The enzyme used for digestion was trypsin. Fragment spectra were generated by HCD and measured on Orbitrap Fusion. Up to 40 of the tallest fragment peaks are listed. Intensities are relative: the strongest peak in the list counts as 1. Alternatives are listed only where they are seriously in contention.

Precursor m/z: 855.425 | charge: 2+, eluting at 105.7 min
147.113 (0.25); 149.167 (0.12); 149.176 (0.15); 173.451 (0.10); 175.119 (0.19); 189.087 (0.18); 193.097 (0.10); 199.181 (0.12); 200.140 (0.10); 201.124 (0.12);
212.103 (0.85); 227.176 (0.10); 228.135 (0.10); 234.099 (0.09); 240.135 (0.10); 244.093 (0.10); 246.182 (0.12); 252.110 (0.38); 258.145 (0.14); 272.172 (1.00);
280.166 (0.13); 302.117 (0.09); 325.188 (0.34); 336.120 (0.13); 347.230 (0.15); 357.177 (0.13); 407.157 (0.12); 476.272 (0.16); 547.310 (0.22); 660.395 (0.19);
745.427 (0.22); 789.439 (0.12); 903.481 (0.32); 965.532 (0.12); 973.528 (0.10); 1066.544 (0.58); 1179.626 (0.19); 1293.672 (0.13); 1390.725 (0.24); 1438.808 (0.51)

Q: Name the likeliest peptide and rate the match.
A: TSMPNIYNELAETVK
Probability correct: 99%

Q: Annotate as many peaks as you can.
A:
147.113  y1
246.182  y2
347.230  y3
476.272  y4
547.310  y5
660.395  y6
789.439  y7
903.481  y8
1066.544  y9
1179.626  y10
1293.672  y11
1390.725  y12
189.087  b2
302.117  b3-H2O
325.188  int(PNI)
357.177  int(NEL)
407.157  int(YNE)

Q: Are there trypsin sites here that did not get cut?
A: No.

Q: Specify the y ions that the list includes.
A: y1, y2, y3, y4, y5, y6, y7, y8, y9, y10, y11 and y12.